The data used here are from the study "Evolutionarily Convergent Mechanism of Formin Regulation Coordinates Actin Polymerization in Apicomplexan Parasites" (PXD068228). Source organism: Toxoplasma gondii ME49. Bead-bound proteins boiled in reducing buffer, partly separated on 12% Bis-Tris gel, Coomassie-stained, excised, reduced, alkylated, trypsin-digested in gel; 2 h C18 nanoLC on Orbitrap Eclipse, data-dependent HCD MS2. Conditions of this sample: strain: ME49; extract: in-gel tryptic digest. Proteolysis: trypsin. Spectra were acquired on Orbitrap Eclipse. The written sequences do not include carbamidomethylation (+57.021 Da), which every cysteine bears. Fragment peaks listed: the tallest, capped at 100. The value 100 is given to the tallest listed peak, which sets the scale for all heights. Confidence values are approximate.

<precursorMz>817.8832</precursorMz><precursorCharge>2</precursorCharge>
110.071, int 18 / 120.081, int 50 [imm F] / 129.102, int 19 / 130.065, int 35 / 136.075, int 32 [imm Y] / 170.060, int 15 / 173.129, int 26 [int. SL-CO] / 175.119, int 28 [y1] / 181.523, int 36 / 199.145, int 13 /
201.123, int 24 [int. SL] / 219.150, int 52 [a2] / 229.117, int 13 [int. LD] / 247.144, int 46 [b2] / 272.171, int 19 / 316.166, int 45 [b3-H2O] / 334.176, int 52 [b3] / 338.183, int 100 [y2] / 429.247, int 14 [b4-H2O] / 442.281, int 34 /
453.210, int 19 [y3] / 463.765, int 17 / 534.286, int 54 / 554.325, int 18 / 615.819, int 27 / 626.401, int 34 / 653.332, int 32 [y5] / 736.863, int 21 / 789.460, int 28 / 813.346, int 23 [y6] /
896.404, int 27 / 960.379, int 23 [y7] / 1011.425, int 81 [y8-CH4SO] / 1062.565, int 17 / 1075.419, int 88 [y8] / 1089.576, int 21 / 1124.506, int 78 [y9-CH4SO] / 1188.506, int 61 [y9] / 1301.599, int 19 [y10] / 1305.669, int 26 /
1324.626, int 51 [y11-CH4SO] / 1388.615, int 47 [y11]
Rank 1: VFSLLDM[Oxidation]CSLDYR
ID confidence: high, 99%
Could also be: none close
PTMs: oxidation on M7
Theoretical neutral mass: 1633.7480 Da
Backbone bonds with an ion: 10 of 12
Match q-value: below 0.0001
Organism: Toxoplasma gondii
Precursor neutral mass: 1633.752 Da
Residues the ladder does not order: V1-F2, S9-L10